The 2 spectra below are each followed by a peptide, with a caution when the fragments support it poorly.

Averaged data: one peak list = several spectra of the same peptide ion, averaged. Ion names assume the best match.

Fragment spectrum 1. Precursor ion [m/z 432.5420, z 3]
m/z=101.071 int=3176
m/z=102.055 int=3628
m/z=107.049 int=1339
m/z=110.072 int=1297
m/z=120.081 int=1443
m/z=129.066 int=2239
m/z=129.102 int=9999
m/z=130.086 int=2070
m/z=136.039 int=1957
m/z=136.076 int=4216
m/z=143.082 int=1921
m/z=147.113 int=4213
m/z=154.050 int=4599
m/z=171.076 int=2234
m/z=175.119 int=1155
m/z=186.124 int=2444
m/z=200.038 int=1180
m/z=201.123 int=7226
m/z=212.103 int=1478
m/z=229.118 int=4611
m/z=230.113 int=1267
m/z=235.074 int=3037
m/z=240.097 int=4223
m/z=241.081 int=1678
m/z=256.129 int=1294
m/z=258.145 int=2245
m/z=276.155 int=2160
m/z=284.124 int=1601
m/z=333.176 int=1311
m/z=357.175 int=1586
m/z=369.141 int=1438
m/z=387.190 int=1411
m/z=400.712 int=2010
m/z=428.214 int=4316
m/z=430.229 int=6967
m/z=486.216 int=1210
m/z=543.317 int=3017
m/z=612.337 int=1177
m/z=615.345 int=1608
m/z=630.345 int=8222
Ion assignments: y1 at 147.113; y2 at 276.155; y3 at 333.176; y4 at 430.229; y6 at 615.345; b2 at 229.118; b3 at 357.175; b4 at 486.216; y1-H2O at 129.102; y1-NH3 at 130.086; y2-H2O at 258.145; a2 at 201.123; internal-PGE at 284.124; immonium Q at 101.071; immonium E at 102.055; immonium Y at 136.076
First choice: VEQEY[Dioxidation]GKPGEK [0.99]
Modified residues: dioxidation on Y5
Bond coverage: 8 of 10

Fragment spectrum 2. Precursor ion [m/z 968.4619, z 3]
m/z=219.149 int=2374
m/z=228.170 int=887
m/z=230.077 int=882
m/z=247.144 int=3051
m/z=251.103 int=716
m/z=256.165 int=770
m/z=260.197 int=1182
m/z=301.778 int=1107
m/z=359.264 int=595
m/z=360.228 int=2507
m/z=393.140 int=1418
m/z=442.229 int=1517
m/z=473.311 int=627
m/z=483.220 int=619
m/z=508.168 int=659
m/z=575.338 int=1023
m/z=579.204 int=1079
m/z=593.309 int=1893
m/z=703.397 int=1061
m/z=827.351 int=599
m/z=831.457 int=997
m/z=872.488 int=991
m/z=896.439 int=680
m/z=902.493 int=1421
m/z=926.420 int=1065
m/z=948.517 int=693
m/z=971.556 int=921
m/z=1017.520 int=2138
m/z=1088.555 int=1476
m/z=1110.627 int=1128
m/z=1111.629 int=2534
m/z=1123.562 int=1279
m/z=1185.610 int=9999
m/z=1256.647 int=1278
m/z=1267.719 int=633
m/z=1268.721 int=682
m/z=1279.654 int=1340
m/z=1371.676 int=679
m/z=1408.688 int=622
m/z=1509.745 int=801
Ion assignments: y2 at 260.197; y3 at 359.264; y5 at 575.338; y6 at 703.397; y7 at 831.457; y8 at 902.493; y9 at 1017.520; y10 at 1088.555; y11 at 1185.610; y11++ at 593.309; y12 at 1256.647; y13 at 1371.676; b2 at 247.144; b3 at 360.228; b4 at 473.311; b9-H3PO4 at 872.488; b10-H3PO4 at 971.556; a2 at 219.149; internal-ND at 230.077; internal-DYN at 393.140; internal-PADAQ at 483.220; internal-DYND at 508.168
First choice: FVLLTS[Phospho]GATVADYNDAPADAQQSEVLK [0.30] or FVLLTSGAT[Phospho]VADYNDAPADAQQSEVLK [0.25] or FVLLTSGATVADY[Phospho]NDAPADAQQSEVLK [0.25] or FVLLT[Phospho]SGATVADYNDAPADAQQSEVLK [0.20]

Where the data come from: The sample material stems from Escherichia coli. Fragment ions were generated by HCD.